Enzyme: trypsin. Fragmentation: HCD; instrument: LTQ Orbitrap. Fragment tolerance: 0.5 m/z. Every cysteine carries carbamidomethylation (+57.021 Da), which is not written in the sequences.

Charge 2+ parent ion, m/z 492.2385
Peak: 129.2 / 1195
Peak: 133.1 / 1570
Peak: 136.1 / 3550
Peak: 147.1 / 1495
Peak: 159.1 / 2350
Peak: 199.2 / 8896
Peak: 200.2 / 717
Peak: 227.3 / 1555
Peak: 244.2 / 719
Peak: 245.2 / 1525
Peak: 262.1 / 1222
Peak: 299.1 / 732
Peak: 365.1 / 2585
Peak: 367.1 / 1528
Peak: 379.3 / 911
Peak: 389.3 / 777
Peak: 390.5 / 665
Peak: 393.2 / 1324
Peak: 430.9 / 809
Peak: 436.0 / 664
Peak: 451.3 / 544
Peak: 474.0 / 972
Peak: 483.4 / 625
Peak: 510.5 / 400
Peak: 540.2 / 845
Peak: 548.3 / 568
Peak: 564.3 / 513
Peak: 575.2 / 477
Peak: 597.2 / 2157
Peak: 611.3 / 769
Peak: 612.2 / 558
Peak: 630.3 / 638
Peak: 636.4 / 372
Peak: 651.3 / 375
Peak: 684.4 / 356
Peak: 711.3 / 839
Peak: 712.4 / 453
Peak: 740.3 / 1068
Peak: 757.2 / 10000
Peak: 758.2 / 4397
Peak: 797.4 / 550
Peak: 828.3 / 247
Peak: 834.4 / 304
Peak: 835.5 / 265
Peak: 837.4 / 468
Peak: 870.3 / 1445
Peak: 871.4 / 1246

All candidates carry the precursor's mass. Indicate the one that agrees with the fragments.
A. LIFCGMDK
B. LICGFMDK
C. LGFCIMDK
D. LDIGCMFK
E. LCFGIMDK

B - LICGFMDK.

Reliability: 0.99
Assigned peaks: 757.2 -> y6, 199.2 -> a2, 758.2 -> y6 isotope, 597.2 -> y5, 227.3 -> b2, 147.1 -> y1, 870.3 -> y7, 393.2 -> y3, 262.1 -> y2, 740.3 -> y6-NH3, 379.3 -> y6^2, 540.2 -> y4, 299.1 -> y5^2, 244.2 -> y2-H2O, 837.4 -> b7